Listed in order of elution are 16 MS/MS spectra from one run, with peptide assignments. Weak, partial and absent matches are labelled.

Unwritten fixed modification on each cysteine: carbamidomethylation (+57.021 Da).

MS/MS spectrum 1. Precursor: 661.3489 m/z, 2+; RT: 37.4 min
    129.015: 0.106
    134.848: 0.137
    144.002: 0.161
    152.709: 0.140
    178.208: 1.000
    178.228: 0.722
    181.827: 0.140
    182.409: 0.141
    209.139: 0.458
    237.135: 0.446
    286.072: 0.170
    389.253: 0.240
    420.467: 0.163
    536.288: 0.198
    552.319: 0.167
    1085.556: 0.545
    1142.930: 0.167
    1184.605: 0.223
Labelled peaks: y2 +K[GG]K 389.253 | y3 +Y 552.319 | y8 1085.556 | b2 +HV 237.135 | b5 +EAV 536.288 | a2 209.139
Rank 1: HVEAVAYYK[GG]K [medium, 75%]; else HVEAVAYYKK[GG] [very low, 15%]

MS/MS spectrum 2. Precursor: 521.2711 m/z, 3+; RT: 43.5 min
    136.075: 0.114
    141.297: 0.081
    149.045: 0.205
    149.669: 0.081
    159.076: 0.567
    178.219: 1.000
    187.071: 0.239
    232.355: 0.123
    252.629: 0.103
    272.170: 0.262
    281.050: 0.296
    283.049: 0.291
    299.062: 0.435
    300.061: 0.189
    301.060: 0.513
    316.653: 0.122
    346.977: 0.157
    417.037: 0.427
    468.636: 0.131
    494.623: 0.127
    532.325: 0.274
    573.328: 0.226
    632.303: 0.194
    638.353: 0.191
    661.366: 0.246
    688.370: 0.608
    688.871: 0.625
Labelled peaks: y2 +PR 272.170 | y4 +FL 532.325 | y5 +E 661.366 | y8++ +KNK[GG] 573.328 | y10++ +TE 688.370 | b2 +DA 187.071 | a2 159.076 | y10++ isotope 688.871
Rank 1: DATEKNK[GG]EFLPR [low, 55%]; else DATEK[GG]NKEFLPR [very low, 35%]

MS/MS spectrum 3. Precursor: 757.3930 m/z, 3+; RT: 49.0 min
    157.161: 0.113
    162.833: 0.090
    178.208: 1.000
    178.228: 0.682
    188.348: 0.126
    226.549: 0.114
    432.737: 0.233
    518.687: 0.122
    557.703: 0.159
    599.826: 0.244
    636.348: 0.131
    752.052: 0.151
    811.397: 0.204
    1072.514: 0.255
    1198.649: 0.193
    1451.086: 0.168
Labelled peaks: y10 1198.649 | y10++ 599.826 | b8 811.397 | b10 +FN 1072.514
Rank 1: GTVRPANDFNPDADAK[GG]ALRK [low, 55%]

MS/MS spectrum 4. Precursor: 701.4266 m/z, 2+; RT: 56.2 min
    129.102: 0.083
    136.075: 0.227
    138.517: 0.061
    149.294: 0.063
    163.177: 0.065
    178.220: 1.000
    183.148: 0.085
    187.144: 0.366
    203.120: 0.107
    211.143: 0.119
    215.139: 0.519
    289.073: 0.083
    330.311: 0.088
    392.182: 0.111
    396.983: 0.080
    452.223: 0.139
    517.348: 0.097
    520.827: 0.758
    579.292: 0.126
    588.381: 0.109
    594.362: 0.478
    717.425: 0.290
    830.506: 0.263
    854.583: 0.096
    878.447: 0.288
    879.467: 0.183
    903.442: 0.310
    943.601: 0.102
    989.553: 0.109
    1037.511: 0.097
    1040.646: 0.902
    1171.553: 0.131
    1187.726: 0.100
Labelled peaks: y3 +KK[GG]K 517.348 | y4 +A 588.381 | y5 +E 717.425 | y6 +I 830.506 | y7 +L 943.601 | y8 +P 1040.646 | y8++ 520.827 | y9 +F 1187.726 | y9++ 594.362 | b2 +TL 215.139 | y1-H2O 129.102 | a2 187.144 | int(PL-CO) 183.148 | int(PL) 211.143
Rank 1: TLFPLIEAKK[GG]K [low, 60%]; else TLFPLIEAK[GG]KK [low, 40%]

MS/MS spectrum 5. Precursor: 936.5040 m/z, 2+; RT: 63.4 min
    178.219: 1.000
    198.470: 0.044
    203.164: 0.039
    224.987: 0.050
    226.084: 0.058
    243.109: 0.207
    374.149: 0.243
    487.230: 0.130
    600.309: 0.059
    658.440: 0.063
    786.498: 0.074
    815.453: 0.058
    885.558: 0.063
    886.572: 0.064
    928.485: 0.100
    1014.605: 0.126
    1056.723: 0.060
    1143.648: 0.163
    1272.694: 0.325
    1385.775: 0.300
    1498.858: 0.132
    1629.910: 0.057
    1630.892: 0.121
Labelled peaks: y4 658.440 | y5 +Q 786.498 | y6 +V 885.558 | y7 +E 1014.605 | y8 +E 1143.648 | y9 +E 1272.694 | y10 +I 1385.775 | y11 +L 1498.858 | y12 +M 1629.910 | y12++ 815.453 | b2 +NQ 243.109 | b3 +M 374.149 | b4 +L 487.230 | b2-NH3 226.084
Rank 1: NQMLIEEEVQKLK[GG]R [low, 60%]; else NQMLIEEEVQK[GG]LKR [low, 40%]

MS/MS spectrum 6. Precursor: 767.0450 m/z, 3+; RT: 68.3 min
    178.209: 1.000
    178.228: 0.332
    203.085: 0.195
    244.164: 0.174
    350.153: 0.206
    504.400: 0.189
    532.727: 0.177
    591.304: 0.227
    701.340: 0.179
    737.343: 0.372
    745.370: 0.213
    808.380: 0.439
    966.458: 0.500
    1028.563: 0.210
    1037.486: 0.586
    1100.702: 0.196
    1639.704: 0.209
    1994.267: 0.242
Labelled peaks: y2 +PK 244.164 | y6 737.343 | y7 +A 808.380 | y9 +SA 966.458 | y10 +A 1037.486 | b2 +AM 203.085 | b3 +F 350.153
Rank 1: AMFLVAK[GG]CQVASAASYDQPK [fairly high, 90%]
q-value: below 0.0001

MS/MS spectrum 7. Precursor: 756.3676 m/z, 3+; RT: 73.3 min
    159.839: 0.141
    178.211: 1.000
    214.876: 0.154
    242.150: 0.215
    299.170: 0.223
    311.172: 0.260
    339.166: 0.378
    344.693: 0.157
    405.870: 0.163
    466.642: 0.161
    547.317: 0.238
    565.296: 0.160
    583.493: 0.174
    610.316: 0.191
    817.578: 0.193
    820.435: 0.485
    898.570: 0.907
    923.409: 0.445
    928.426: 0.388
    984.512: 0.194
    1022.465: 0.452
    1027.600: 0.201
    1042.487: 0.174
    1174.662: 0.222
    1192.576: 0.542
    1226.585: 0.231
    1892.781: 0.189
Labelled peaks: y4 547.317 | y6 +CL 820.435 | y9 +ENY 1226.585 | b2 +QL 242.150 | b4 +HW 565.296 | b7 +AEY 928.426
Rank 1: QLHWAEYIENYCLGTK[GG]K [medium, 75%]; else QLHWAEYIENYCLGTKK[GG] [very low, 10%]

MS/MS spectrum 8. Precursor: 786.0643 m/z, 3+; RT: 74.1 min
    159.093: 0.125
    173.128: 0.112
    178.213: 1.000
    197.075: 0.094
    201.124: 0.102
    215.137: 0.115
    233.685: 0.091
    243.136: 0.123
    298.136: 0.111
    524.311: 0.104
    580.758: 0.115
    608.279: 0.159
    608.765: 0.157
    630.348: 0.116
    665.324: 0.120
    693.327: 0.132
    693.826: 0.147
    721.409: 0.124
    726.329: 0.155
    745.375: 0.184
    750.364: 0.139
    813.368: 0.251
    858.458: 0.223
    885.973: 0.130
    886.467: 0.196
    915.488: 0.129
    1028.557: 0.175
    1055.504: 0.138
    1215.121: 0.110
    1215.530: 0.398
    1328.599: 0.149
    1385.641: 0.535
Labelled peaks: y6 726.329 | y7 +S 813.368 | y8 +K[GG] 1055.504 | y9 +C 1215.530 | y9++ 608.279 | y10 +I 1328.599 | y11 +G 1385.641 | y11++ 693.327 | b6 630.348 | b7 +D 745.375 | b8 +I 858.458 | b10 +IG 1028.557 | int(SL-CO) 173.128 | int(SL) 201.124 | y11++ isotope 693.826
Rank 1: SKDSLVDIIGICK[GG]SYEDATK [fairly high, 90%]
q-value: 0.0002

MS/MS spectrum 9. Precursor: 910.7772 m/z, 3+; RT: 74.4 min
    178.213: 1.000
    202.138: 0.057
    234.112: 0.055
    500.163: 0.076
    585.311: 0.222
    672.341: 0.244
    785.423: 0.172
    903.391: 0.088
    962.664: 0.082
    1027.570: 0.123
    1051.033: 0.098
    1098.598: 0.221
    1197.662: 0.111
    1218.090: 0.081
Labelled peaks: y5 585.311 | y6 +S 672.341 | y7 +L 785.423 | y8 +K[GG] 1027.570 | y9 +A 1098.598 | y10 +V 1197.662 | b5-H2O 500.163
Rank 1: EEDGSLSLDGADSTGVVAK[GG]LSPANQR [low, 60%]

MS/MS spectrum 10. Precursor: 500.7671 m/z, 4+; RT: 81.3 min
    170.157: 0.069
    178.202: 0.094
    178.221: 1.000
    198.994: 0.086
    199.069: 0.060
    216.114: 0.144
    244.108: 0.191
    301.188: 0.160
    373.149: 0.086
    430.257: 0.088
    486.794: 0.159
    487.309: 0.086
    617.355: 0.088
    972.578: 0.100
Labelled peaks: y3 +PGK 301.188 | y6 +STK 617.355 | y7++ +K[GG] 430.257 | y8 +I 972.578 | y8++ 486.794 | b2 +GW 244.108 | b3 +E 373.149 | a2 216.114
Rank 1: GWEEALENVIK[GG]STKPGK [fairly high, 85%]; else GWEEALENVIKSTK[GG]PGK [very low, 5%]
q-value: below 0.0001

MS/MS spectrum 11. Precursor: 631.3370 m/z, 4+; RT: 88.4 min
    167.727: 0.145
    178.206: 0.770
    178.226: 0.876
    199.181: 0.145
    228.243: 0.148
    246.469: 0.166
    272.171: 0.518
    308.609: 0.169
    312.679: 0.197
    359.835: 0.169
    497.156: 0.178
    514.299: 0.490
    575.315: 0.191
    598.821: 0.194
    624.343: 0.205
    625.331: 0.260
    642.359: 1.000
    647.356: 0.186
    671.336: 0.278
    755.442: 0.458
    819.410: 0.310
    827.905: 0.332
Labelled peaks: y2 +PR 272.171 | y4 +IE 514.299 | y5 +Q 642.359 | y6 +L 755.442 | b14++ 827.905 | y5-H2O 624.343 | y5-NH3 625.331 | y5-H2O++ 312.679
Rank 1: ALKDYK[GG]SSFADISNLLQIEPR [low, 45%]; else ALK[GG]DYKSSFADISNLLQIEPR [low, 45%]

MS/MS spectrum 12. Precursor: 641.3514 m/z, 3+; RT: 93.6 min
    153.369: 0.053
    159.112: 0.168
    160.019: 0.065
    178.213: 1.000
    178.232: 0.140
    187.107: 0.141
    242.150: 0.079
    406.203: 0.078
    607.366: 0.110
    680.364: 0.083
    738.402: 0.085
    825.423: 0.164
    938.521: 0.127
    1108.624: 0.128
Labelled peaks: y4 607.366 | y5 +M 738.402 | y6 +S 825.423 | y7 +L 938.521 | y9 +GI 1108.624 | b2 +SV 187.107 | a2 159.112 | int(IGA) 242.150
Rank 1: SVLDIGAGTGILSMFAK[GG]K [fairly high, 85%]
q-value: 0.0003

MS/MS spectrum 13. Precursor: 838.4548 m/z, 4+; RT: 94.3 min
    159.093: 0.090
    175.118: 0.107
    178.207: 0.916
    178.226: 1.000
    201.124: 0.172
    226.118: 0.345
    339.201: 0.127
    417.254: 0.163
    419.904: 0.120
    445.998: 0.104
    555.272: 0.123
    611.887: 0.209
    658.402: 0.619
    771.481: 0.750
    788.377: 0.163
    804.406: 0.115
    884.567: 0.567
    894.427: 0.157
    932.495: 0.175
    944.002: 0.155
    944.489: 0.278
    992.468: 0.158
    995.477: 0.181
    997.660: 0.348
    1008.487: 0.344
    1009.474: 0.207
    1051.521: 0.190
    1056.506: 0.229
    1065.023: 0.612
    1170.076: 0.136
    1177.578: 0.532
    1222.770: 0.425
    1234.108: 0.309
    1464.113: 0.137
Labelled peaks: y1 +R 175.118 | y2 +K[GG] 417.254 | y4 +QL 658.402 | y5 +L 771.481 | y6 +L 884.567 | y7 +I 997.660 | y9 +PQ 1222.770 | y9++ 611.887 | b8 992.468 | b17++ 1008.487 | b18++ +L 1065.023 | b20++ +PQ 1177.578 | b21++ +I 1234.108 | b18-NH3++ 1056.506 | a2 201.124 | int(PQ) 226.118 | int(LPQ) 339.201
Rank 1: DLDELSRYPEDKITPENLPQILLQLK[GG]R [fairly high, 90%]
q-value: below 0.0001

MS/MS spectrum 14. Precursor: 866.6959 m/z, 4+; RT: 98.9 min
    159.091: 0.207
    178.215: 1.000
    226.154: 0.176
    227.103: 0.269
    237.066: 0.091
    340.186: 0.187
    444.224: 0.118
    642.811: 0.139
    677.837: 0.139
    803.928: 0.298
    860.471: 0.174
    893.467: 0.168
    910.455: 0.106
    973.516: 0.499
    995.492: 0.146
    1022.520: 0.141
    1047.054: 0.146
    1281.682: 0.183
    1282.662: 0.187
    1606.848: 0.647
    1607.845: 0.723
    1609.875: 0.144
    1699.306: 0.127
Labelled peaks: y6 893.467 | y9 +FLQ 1281.682 | y12 +PVE 1606.848 | y12++ 803.928 | y13++ +I 860.471 | y15++ +PE 973.516 | y16++ +F 1047.054 | b4 444.224 | b10 995.492 | int(PK) 226.154 | int(PE) 227.103 | int(PEI) 340.186 | imm(W) 159.091 | y12 isotope 1607.845
Rank 1: LGWSPKPGGDFGTAFPEIPVEFLQEK[GG]EVFK [fairly high, 85%]
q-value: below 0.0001

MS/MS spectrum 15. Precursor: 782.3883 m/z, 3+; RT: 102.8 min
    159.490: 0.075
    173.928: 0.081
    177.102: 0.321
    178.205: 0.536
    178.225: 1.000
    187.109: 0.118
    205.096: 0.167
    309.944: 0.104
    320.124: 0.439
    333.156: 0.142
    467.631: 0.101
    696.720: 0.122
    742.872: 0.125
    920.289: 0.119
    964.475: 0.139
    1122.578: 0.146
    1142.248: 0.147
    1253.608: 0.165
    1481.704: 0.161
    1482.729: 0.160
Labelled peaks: y8 1122.578 | y9 +M 1253.608 | y11 +DL 1481.704 | b2 +GF 205.096 | b3 +D 320.124 | a2 177.102 | int(FNA) 333.156
Rank 1: GFDVFNALDLMENK[GG]TFLEK [medium, 80%]; else GFDVFNALDLMENKTFLEK[GG] [very low, 10%]

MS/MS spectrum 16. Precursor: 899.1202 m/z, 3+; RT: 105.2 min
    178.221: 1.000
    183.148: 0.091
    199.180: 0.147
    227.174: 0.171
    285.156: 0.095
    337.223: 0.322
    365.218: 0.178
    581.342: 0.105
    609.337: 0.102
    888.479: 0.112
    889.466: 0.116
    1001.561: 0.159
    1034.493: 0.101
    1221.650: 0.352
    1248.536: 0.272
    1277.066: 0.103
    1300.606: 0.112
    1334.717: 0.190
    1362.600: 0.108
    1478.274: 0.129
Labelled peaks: y6 888.479 | y7 +L 1001.561 | y9 +GY 1221.650 | b3 +VGQ 285.156 | b12 1248.536
Rank 1: VGQTAFDVADEDILGYLEELQK[GG]K [fairly high, 90%]
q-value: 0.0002

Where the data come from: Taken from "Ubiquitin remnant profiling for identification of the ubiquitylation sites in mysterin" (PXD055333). The specimen is from Homo sapiens. Experimental condition: strain: HEK293T; material: cells; genotype: mysterin RING finger mutant (H4014N) overexpression; extract: K-ε-GG ubiquitin remnant peptide enrichment. The peptides come from proteins digested with trypsin. Acquired on Orbitrap Fusion Lumos with HCD.